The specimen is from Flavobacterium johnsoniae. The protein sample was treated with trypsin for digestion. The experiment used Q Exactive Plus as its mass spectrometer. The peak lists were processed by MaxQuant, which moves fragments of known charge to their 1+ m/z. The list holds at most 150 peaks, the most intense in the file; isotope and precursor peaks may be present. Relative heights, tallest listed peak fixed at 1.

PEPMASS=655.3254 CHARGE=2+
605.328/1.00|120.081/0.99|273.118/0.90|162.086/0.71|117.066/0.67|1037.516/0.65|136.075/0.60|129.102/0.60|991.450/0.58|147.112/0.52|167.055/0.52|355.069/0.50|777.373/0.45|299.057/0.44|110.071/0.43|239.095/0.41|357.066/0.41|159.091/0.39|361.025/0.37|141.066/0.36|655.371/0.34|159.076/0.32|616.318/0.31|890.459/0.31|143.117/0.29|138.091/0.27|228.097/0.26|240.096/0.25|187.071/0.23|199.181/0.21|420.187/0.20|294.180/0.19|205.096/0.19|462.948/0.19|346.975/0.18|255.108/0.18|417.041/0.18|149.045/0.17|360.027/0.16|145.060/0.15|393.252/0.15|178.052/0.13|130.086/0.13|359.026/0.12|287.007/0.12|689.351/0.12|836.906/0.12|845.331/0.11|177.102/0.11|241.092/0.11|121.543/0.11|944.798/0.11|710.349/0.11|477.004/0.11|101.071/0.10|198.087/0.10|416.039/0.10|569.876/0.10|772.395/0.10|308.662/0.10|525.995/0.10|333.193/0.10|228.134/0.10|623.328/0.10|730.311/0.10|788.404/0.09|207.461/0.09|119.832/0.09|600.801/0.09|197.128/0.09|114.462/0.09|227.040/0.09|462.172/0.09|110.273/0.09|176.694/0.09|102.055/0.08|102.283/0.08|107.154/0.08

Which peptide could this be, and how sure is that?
{"(+57.02)-SQFLGDPDFVK": 0.85}

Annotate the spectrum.
Q immonium: 101.07
a1: 117.07
F immonium: 120.08
y1-18: 129.10
y1-17: 130.09
b1: 145.06
y1: 147.11
b2-18: 255.11
b2: 273.12
y3: 393.25
b3: 420.19
y5: 605.33
y7: 777.37
y8: 890.46

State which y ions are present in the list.
y1, y3, y5, y7 and y8.